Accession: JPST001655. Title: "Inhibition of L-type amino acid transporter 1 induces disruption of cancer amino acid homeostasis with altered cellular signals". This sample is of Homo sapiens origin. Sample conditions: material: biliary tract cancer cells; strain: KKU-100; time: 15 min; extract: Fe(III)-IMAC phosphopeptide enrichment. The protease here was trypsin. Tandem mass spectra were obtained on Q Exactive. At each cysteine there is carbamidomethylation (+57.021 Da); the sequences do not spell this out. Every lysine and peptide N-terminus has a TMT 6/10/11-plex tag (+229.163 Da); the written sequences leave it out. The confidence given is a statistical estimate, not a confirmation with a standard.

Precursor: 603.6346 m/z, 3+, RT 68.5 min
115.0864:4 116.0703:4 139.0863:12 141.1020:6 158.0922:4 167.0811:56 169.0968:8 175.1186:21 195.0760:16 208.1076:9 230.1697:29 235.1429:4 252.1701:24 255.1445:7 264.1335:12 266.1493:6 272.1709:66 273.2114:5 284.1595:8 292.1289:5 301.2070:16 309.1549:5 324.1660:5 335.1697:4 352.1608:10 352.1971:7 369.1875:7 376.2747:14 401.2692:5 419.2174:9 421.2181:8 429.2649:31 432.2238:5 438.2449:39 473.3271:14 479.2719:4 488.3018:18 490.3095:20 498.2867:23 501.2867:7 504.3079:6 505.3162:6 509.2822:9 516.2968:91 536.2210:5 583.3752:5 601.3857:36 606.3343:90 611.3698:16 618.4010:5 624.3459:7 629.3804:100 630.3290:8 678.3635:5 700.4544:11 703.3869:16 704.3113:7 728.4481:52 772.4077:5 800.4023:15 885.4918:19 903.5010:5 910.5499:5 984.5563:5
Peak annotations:
175.1186 → y1 +R
272.1709 → y2 +P
536.2210 → y4 +PS[Phospho]
704.3113 → y6 +PA
301.2070 → b1 +A
429.2649 → b2 +Q
516.2968 → b3 +S
629.3804 → b4 +L
728.4481 → b5 +V
158.0922 → y1-NH3
255.1445 → y2-NH3
438.2449 → y4-H3PO4
509.2822 → y5-H3PO4
606.3343 → y6-H3PO4
703.3869 → y7-H3PO4
352.1971 → y7-H3PO4++
498.2867 → b3-H2O
611.3698 → b4-H2O
910.5499 → b7-H3PO4
273.2114 → a1
401.2692 → a2
488.3018 → a3
601.3857 → a4
700.4544 → a5
141.1020 → int. PA-CO
169.0968 → int. PA
266.1493 → int. PPA
230.1697 → cleaved tag
Top candidate: AQSLVIS[Phospho]PPAPS[Phospho]PR (99%)
Chemical formula: C71[13C]4H128N19[15N]O27P2 | Theoretical neutral mass: 1807.8838 Da | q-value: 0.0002 | Protein: Proliferation marker protein Ki-67 (MKI67, P46013) | Protein positions: 573-586 | Organism: Homo sapiens | Precursor neutral mass: 1807.882 Da